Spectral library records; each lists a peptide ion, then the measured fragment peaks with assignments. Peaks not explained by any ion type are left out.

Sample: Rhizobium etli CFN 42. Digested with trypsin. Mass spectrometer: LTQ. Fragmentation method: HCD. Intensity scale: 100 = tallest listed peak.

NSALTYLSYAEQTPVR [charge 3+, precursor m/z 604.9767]
136.076 | 100% (imm. Y)
174.088 | 14% (a(2)+)
175.119 | 31% (y(1)+)
202.083 | 32% (b(2)+)
273.120 | 23% (b(3)+)
354.215 | 11% (y(3)-NH3+)
371.241 | 44% (y(3)+)
386.204 | 11% (b(4)+)
469.242 | 10% (b(5)-H2O+)
472.289 | 40% (y(4)+)
487.255 | 11% (b(5)+)
582.339 | 10% (y(5)-H2O+)
583.324 | 11% (y(5)-NH3+)
600.348 | 55% (y(5)+)
632.307 | 22% (b(6)-H2O+)
711.380 | 10% (y(6)-H2O+)
729.391 | 77% (y(6)+)
782.417 | 12% (y(7)-H2O+)
800.428 | 92% (y(7)+)
832.426 | 15% (b(8)-H2O+)
963.490 | 37% (y(8)+)
1032.510 | 11% (y(9)-H2O+)
1050.524 | 61% (y(9)+)
Posterior probability: 99%

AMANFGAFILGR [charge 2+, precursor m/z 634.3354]
120.081 | 29% (imm. F)
158.093 | 7% (y(1)-NH3+)
175.091 | 45% (a(2)+)
175.119 | 34% (y(1)+)
186.088 | 15% (int(AN))
203.085 | 34% (b(2)+)
219.113 | 9% (int(AF))
232.141 | 17% (y(2)+)
274.123 | 11% (b(3)+)
317.129 | 10% (int(MAN))
345.225 | 15% (y(3)+)
360.171 | 10% (a(4)+)
388.166 | 12% (b(4)+)
458.310 | 13% (y(4)+)
535.234 | 8% (b(5)+)
605.379 | 30% (y(5)+)
676.418 | 19% (y(6)+)
733.437 | 100% (y(7)+)
880.506 | 51% (y(8)+)
994.550 | 45% (y(9)+)
1048.561 | 14% (y(10)-NH3+)
1065.586 | 57% (y(10)+)
Posterior probability: 99%

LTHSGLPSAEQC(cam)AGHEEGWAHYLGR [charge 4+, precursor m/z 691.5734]
110.072 | 58% (imm. H)
136.076 | 23% (imm. Y)
175.119 | 31% (y(1)+)
225.099 | 12% (int(HS))
323.178 | 33% (y(5)++)
334.188 | 20% (b(3)-H2O+)
345.225 | 22% (y(3)+)
352.199 | 27% (b(3)+)
385.173 | 15% (int(PSAE))
395.205 | 17% (int(HSGL))
439.231 | 15% (b(4)+)
496.253 | 20% (b(5)+)
508.289 | 60% (y(4)+)
581.342 | 16% (a(6)+)
591.328 | 23% (b(6)-H2O+)
609.338 | 56% (b(6)+)
638.041 | 40% (y(23)++++)
638.292 | 50% (y(23)++++ 13C)
638.543 | 55% (y(23)++++ 13C2)
645.348 | 41% (y(5)+)
677.821 | 20% (y(11)++)
687.321 | 15% (prec-NH3++++)
687.572 | 17% (prec-NH3++++ 13C)
706.332 | 32% (y(12)++)
716.385 | 31% (y(6)+)
718.987 | 100% (y(19)+++)
741.849 | 37% (y(13)++)
821.865 | 59% (y(14)++)
864.458 | 19% (b(9)+)
877.382 | 44% (y(15)-NH3++)
885.894 | 21% (y(15)++)
950.414 | 23% (y(16)++)
959.488 | 25% (y(8)+)
985.933 | 22% (y(17)++)
986.435 | 30% (y(17)++ 13C)
993.503 | 18% (b(10)+)
1029.449 | 28% (y(18)++)
1077.977 | 54% (y(19)++)
1088.528 | 19% (y(9)+)
1121.566 | 15% (b(11)+)
1217.570 | 23% (y(10)+)
Posterior probability: 99%

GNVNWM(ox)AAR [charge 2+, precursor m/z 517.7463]
155.045 | 10% (b(2)-NH3+)
158.093 | 15% (y(1)-NH3+)
172.072 | 43% (b(2)+)
175.119 | 100% (y(1)+)
317.195 | 15% (y(3)+)
464.230 | 20% (y(4)+)
509.238 | 12% (prec-NH3++)
650.307 | 30% (y(5)+)
700.355 | 31% (y(6)-CH4SO+)
764.353 | 45% (y(6)+)
863.419 | 15% (y(7)+)
Posterior probability: 99%

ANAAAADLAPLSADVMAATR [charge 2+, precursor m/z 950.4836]
175.119 | 5% (y(1)+)
186.088 | 5% (b(2)+)
257.125 | 11% (b(3)+)
280.166 | 2% (int(PLS-H2O))
298.177 | 4% (int(PLS))
311.136 | 5% (b(4)-NH3+)
328.162 | 8% (b(4)+)
329.146 | 2% (int(AAAD))
369.214 | 4% (int(APLS))
382.173 | 7% (b(5)-NH3+)
399.200 | 6% (b(5)+)
453.210 | 4% (b(6)-NH3+)
470.236 | 2% (b(6)+)
568.236 | 2% (b(7)-NH3+)
585.263 | 5% (b(7)+)
648.352 | 8% (y(6)+)
681.321 | 5% (b(8)-NH3+)
698.348 | 6% (b(8)+)
752.359 | 3% (b(9)-NH3+)
769.387 | 3% (b(9)+)
834.416 | 3% (y(8)+)
921.448 | 5% (y(9)+)
1034.531 | 3% (y(10)+)
1131.585 | 100% (y(11)+)
1202.623 | 36% (y(12)+)
1315.708 | 13% (y(13)+)
1430.735 | 15% (y(14)+)
1501.773 | 12% (y(15)+)
1572.809 | 6% (y(16)+)
Posterior probability: 98%

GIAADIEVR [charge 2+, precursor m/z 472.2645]
115.087 | 6% (int(AA-CO))
143.082 | 5% (int(AA))
143.118 | 84% (a(2)+)
157.134 | 2% (int(IA-CO))
158.093 | 2% (y(1)-NH3+)
171.113 | 28% (b(2)+)
175.119 | 18% (y(1)+)
185.129 | 2% (int(IA))
242.150 | 18% (b(3)+)
257.161 | 3% (y(2)-NH3+)
258.109 | 5% (int(AAD))
274.188 | 16% (y(2)+)
313.188 | 2% (b(4)+)
403.231 | 9% (y(3)+)
463.260 | 4% (prec-H2O++)
516.315 | 26% (y(4)+)
631.342 | 43% (y(5)+)
702.380 | 41% (y(6)+)
773.417 | 100% (y(7)+)
Posterior probability: 99%